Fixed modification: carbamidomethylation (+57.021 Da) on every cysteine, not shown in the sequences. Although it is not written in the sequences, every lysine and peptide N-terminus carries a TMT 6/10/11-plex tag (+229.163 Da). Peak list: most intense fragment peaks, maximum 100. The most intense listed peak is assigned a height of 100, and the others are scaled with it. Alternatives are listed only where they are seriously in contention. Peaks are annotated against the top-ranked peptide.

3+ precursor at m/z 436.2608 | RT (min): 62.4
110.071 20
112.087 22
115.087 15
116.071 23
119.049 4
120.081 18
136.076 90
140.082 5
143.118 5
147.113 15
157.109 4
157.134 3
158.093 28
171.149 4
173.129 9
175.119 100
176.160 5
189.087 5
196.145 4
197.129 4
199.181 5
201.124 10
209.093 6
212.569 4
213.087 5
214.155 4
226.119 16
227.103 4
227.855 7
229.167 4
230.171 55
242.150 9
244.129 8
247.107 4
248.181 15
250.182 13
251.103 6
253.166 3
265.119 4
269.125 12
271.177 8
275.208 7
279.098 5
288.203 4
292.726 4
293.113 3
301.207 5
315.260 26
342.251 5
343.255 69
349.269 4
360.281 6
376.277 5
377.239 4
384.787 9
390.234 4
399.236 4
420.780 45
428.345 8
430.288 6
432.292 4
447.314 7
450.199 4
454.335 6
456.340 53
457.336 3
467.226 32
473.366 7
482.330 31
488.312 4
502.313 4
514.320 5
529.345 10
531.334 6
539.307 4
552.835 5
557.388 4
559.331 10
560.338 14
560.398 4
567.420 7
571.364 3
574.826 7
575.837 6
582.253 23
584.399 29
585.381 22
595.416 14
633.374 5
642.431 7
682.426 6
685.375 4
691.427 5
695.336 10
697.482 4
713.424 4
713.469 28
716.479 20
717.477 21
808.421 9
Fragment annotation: 112.09 = imm. R-17, 136.08 = imm. Y, 157.11 = y1-18, 158.09 = y1-17, 175.12 = y1, 230.17 = intact tag, 250.18 = b2^2+, 315.26 = a1, 343.26 = b1, 420.78 = b5^2+, 450.20 = y3-17, 467.23 = y3, 482.33 = b2-17, 502.31 = b6^2+, 582.25 = y4, 595.42 = b3-17, 695.34 = y5, 808.42 = y6
Hits:
1. IRLIDYER	99%
Modifications: only the fixed ones; Calculated monoisotopic mass: 1305.7608 Da; Error: -0.2 ppm

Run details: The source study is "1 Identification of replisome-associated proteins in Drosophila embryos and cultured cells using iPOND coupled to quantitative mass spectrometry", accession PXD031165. Source organism: Drosophila melanogaster. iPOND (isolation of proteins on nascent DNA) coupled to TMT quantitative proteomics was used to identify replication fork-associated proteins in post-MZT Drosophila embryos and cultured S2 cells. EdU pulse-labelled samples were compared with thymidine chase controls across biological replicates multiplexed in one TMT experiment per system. The peptides come from proteins digested with trypsin. Fragmentation: HCD.